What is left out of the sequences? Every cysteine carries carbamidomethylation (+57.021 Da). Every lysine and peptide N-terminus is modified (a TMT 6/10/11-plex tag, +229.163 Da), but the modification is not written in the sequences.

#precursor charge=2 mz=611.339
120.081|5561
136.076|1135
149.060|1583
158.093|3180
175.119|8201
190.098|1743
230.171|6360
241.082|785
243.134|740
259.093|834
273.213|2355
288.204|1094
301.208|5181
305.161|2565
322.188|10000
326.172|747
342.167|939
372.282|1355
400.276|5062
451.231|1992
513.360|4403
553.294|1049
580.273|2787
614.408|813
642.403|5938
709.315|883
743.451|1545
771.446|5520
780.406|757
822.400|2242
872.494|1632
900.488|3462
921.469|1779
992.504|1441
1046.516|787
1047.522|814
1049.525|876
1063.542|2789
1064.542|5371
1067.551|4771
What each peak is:
322.188  y2
175.119  y1
230.171  tag ion
642.403  b4
120.081  F immonium
771.446  b5
301.208  b1
400.276  b2
513.360  b3
900.488  b6
158.093  y1-NH3
580.273  y4
305.161  y2-NH3
273.213  a1
822.400  y6
451.231  y3
921.469  y7
872.494  a6
743.451  a5
372.282  a2
709.315  y5
259.093  EE internal
614.408  a4
241.082  EE-H2O internal
243.134  LE internal
Suggested sequence: AVLEEEFR
Certainty: 99%
Formula: C52[13C]4H89N12[15N]O17 | Monoisotopic mass: 1220.6604 Da | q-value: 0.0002 | Observed mass: 1220.663 Da | Order not fixed by the main ion series: none

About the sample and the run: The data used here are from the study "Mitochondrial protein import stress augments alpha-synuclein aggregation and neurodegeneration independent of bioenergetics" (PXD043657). The sample originates from Mus musculus. Mouse model of Parkinson disease expressing A53T alpha-synuclein was compared with the same model carrying a mild mitochondrial protein import clogger (Ant1 mutant). Detergent-insoluble fractions of spinal cord were analysed by TMT proteomics to find co-aggregating mitochondrial proteins. Sample details: material: spinal cord, Triton X-100 insoluble fraction; extract: 0.5% Triton X-100 insoluble fraction. Digestion protease: trypsin. Run on Orbitrap Fusion Lumos.